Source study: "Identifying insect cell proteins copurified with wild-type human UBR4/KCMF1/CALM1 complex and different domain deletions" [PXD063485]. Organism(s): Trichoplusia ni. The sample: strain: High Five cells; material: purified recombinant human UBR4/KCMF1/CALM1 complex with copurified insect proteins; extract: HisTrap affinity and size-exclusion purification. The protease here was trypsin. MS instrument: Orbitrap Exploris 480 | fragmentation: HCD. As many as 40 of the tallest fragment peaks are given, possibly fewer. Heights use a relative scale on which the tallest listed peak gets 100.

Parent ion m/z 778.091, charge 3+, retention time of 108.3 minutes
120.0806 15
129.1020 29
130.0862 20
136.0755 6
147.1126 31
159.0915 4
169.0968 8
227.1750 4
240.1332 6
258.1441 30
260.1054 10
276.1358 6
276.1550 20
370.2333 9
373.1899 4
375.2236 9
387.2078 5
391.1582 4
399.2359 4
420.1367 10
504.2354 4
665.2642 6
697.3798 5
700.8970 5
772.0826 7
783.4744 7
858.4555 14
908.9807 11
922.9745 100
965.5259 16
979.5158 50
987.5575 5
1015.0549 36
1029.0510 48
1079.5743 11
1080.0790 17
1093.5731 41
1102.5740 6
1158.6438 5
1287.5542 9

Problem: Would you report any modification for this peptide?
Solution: No modifications to list.

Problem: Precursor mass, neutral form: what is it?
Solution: In daltons, 2331.251, from (m/z − 1.00728) × 3.

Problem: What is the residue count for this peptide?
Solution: It contains 19 residues.

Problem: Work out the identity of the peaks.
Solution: y(1) +K at 147.1126 | y(2) +E at 276.1550 | y(3) +V at 375.2236 | y(17)³⁺ at 697.3798 | b(3) +IER at 399.2359 | b(7) at 783.4744 | b(9) +FG at 987.5575 | b(12)²⁺ +WAR at 700.8970 | b(14)²⁺ +WE at 858.4555 | b(15)²⁺ +E at 922.9745 | b(16)²⁺ +I at 979.5158 | b(17)²⁺ +V at 1029.0510 | b(18)²⁺ +E at 1093.5731 | y(1)-H2O at 129.1020 | y(1)-NH3 at 130.0862 | y(2)-H2O at 258.1441 | precursor-H2O³⁺ at 772.0826 | int(LL) at 227.1750 | F immonium at 120.0806 | W immonium at 159.0915

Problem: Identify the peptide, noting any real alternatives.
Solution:
1) IERGLLTFGWARWEEIVEK (highly likely)